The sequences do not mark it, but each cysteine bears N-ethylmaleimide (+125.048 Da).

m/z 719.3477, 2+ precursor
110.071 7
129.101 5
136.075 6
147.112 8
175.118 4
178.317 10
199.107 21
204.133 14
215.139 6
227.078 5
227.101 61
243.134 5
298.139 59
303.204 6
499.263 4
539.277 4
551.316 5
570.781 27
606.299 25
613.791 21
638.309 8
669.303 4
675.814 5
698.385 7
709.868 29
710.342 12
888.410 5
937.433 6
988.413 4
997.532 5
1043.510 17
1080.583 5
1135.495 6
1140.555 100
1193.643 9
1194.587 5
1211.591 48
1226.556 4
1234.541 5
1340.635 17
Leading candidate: PEAPSEEFTFVGK
Confidence: 99%
Modifications: none
Molecular formula: C66H96N14O22
Precursor error: -1.1 ppm
Explained intensity: 74%
Backbone bonds with an ion: 10 of 12
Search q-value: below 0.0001
Measured neutral mass: 1436.681 Da
Termini: one end was not made by the enzyme
Order taken from the database: S5-E7
Peaks accounted for:
110.071 7 n/a
129.101 5 y1-18
136.075 6 n/a
147.112 8 y1
175.118 4 n/a
178.317 10 n/a
199.107 21 a2
204.133 14 y2
215.139 6 n/a
227.078 5 n/a
227.101 61 b2
243.134 5 n/a
298.139 59 b3
303.204 6 y3
499.263 4 n/a
539.277 4 n/a
551.316 5 y5
570.781 27 y10^2+
606.299 25 y11^2+
613.791 21 n/a
638.309 8 n/a
669.303 4 n/a
675.814 5 n/a
698.385 7 y6
709.868 29 n/a
710.342 12 parent-18^2+
888.410 5 n/a
937.433 6 n/a
988.413 4 b9
997.532 5 n/a
1043.510 17 y9
1080.583 5 n/a
1135.495 6 b10
1140.555 100 y10
1193.643 9 n/a
1194.587 5 n/a
1211.591 48 y11
1226.556 4 n/a
1234.541 5 b11
1340.635 17 y12

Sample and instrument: The study covers Yarrowia lipolytica and Rhodotorula toruloides. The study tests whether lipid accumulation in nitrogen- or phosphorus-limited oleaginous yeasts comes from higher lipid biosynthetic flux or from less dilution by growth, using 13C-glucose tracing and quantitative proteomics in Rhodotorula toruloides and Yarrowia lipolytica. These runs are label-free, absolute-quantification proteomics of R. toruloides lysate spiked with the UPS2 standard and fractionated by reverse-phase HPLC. Experimental condition: strain: IFO0880; material: cells; method: label-free data-dependent acquisition, Orbitrap Fusion Lumos. The protease here was trypsin. Fragmentation by HCD.